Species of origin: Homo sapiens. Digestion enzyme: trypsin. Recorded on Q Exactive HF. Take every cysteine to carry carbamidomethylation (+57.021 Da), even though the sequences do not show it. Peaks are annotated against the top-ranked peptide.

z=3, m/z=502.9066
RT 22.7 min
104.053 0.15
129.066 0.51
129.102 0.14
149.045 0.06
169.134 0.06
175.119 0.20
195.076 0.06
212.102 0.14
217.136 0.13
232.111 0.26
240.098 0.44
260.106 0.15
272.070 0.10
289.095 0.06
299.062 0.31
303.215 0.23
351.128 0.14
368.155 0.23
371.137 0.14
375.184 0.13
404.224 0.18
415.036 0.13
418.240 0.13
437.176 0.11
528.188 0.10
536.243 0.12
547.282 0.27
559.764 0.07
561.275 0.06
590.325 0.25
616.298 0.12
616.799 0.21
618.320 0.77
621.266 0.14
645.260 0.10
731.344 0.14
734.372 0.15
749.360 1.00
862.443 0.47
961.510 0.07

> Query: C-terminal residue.
Lysine, written K.

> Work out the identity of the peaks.
303.215,y2
418.240,y3
547.282,y4
618.320,y5
749.360,y6
375.184,y6++
862.443,y7
961.510,y8
561.275,y9++
645.260,b5
129.102,y1-H2O
731.344,y6-H2O
616.298,y10-H2O++
240.098,b2-H2O
368.155,b3-H2O
528.188,b4-H2O
232.111,internal-CV-CO
260.106,internal-CV
289.095,internal-QC
104.053,imm. M

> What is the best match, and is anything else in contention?
#1 EQQCVIMAEN(deam)RK: 99%

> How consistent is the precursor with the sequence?
Taking 502.9062 as the calculated m/z, the error equals +0.9 ppm.

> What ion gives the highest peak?
m/z 749.360 = y6; the last 6 residues (MAENRK), charge 1+.

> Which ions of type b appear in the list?
b5.

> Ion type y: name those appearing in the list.
y2, y3, y4, y5, y6, y7, y8 and y9.